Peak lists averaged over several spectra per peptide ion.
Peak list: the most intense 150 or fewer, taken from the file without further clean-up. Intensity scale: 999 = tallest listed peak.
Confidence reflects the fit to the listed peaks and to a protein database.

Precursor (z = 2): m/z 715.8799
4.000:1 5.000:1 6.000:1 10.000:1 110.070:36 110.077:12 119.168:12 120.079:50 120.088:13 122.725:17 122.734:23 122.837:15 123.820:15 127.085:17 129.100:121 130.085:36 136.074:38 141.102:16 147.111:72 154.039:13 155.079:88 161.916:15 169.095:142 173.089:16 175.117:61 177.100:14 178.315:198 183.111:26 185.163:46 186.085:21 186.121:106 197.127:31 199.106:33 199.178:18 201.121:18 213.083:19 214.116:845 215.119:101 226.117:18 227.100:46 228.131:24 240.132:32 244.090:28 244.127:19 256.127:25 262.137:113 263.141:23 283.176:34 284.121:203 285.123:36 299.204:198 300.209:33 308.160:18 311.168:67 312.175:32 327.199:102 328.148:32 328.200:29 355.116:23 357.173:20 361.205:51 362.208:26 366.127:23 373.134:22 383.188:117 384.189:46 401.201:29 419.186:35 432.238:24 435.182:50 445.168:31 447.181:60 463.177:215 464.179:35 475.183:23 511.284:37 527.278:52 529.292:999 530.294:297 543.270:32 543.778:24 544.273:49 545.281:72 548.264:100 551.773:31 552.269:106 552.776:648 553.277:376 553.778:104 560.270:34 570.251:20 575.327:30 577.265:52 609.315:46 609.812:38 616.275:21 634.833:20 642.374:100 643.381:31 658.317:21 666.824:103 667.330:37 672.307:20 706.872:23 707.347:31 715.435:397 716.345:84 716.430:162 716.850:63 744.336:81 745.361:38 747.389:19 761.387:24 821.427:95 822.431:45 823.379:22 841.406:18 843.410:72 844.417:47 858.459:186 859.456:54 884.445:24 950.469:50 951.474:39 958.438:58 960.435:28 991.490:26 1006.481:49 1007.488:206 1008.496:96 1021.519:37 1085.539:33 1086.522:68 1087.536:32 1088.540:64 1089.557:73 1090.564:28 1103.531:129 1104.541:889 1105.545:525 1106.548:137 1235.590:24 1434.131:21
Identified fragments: 147.111 = y1 +K; 262.137 = y2 +D; 361.205 = y3 +V; 432.238 = y4 +A; 529.292 = y5 +P; 642.374 = y6 +I; 821.427 = y7 +Y[+15.9949]; 950.469 = y8 +E; 1007.488 = y9 +G; 1104.541 = y10 +P; 552.776 = y10 2+; 609.315 = y11 2+ +I; 214.116 = b3 +GGV; 327.199 = b4 +I; 129.100 = y1-H2O; 130.085 = y1-NH3; 244.127 = y2-H2O; 511.284 = y5-H2O; 1086.522 = y10-H2O; 884.445 = b9-H2O; 186.121 = a3; 299.204 = a4; 706.872 = p-H2O 2+; 127.085 = internal PG-CO; 141.102 = internal PA-CO; 155.079 = internal PG; 169.095 = internal PA; 284.121 = internal PGE; 366.127 = internal GEY[+15.9949]; 383.188 = internal PAVD; 463.177 = internal PGEY[+15.9949]; 136.074 = Imm-Y; 215.119 = b3 M+1; 263.141 = y2 M+1; 285.123 = internal PGE M+1; 300.209 = a4 M+1; 328.200 = b4 M+1; 362.208 = y3 M+1; 384.189 = internal PAVD M+1; 464.179 = internal PGEY[+15.9949] M+1; 530.294 = y5 M+1; 553.277 = y10 2+ M+1; 553.778 = y10 2+ M+2; 609.812 = y11 2+ M+1; 643.381 = y6 M+1; 822.431 = y7 M+1; 951.474 = y8 M+1; 1008.496 = y9 M+1; 1087.536 = y10-H2O M+1; 1105.545 = y10 M+1; 1106.548 = y10 M+2
Sequences that fit:
#1 GGVIPGEY[+15.9949]IPAVDK	99%
Formula: C65H103N15O21 | Theoretical neutral mass: 1429.7453 Da | Bonds covered: 11 of 13 | Species: Escherichia coli | Order taken from the database: G1-V3

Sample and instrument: Biological source: Escherichia coli. Frag. method: HCD.